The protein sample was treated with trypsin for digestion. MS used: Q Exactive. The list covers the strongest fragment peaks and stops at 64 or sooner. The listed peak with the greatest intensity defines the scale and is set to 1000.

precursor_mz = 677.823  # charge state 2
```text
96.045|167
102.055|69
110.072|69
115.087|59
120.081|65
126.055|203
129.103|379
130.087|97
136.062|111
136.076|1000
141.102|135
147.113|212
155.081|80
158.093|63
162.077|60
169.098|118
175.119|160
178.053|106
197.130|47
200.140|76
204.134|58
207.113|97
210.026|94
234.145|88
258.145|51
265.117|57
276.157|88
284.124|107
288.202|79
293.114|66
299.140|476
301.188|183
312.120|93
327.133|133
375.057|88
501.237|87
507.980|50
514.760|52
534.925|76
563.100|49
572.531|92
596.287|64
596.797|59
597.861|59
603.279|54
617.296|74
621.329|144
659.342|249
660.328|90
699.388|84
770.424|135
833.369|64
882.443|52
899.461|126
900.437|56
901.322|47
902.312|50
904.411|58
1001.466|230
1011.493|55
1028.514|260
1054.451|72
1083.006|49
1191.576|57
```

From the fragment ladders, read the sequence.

The neutral mass calculated from the precursor m/z 677.823 and charge 2+ is 1353.631 Da.

y ladder (C-terminus first), start = water + proton (19.018):
y1 147.113: +128.095 = K
y2 204.134: +57.021 = G
y3 301.188: +97.054 = P
y(n) 699.388: +398.200 = a gap (residues unknown)
y(n) 770.424: +71.036 = A
y(n) 899.461: +129.037 = E
y(n) 1028.514: +129.053 = E
y(n) 1191.576: +163.062 = Y
Beyond the last y ion, up to the whole peptide (MH+): 163.06 = Y

b series from the N-terminal end, starting value H+ (1.007):
b2 327.133: +326.126 = maybe Y + Y
b(n) 1054.451: +727.318 = a gap (residues unknown)
Last b ion to MH+ minus water: 282.18 = a gap (residues unknown)

These steps get as far as YYEEA(398.200 Da)PGK, leaving the gaps open.

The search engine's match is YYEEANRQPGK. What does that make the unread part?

The gap of 398.200 is NRQ, calculated 398.203.
The peptide's calculated mass is 1353.631 Da.

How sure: 0.99
Ion assignments: [(147.113, "y(1)"), (204.134, "y(2)"), (301.188, "y(3)"), (699.388, "y(6)"), (770.424, "y(7)"), (899.461, "y(8)"), (1028.514, "y(9)"), (514.760, "y(9)^2"), (1191.576, "y(10)"), (596.287, "y(10)^2"), (327.133, "b(2)"), (1054.451, "b(8)"), (129.103, "y(1)-H2O"), (130.087, "y(1)-NH3"), (882.443, "y(8)-NH3"), (1011.493, "y(9)-NH3"), (299.140, "a(2)"), (155.081, "int. PG"), (265.117, "int. YE-CO"), (293.114, "int. YE"), (102.055, "E immonium"), (136.076, "Y immonium")]